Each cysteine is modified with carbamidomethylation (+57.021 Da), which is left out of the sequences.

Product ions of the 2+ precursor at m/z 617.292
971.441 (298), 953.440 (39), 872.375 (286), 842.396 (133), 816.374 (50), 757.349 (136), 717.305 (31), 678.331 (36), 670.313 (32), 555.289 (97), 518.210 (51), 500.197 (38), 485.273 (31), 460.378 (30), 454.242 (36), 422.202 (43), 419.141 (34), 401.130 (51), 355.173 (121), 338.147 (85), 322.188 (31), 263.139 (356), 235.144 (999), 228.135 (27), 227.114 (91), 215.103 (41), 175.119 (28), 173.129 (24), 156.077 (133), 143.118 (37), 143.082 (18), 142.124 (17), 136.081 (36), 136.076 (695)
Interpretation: YVVDSDTVQAH
Conf.: confident
Modified residues: none | Chemical formula: C53H80N14O20 | Theoretical neutral mass: 1232.5673 Da | Source protein: Synaptopodin-2 (Synpo2, Q91YE8) | Location: 879-889 | Taxon: Mus musculus | Precursor neutral mass: 1232.569 Da | Peptide ends: one end was not made by the enzyme | Order not shown by the fragments: Y1-V2
Ions assigned:
| m/z | ion |
|---|---|
| 136.076 | Y immonium |
| 156.077 | y1 |
| 215.103 | internal-VD |
| 227.114 | y2 |
| 228.135 | internal-VQ |
| 235.144 | a2 |
| 263.139 | b2 |
| 338.147 | y3-NH3 |
| 355.173 | y3 |
| 419.141 | internal-DSDT |
| 454.242 | y4 |
| 555.289 | y5 |
| 670.313 | y6 |
| 757.349 | y7 |
| 872.375 | y8 |
| 953.440 | y9-H2O |
| 971.441 | y9 |

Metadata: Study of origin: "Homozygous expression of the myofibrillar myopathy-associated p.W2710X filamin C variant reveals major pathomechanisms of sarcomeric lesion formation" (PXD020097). Biological source: Mus musculus. Experimental condition: material: soleus muscle fiber sarcoplasm, laser-microdissected; extract: tryptic digest. Proteins were digested with trypsin. The instrument used was Q Exactive.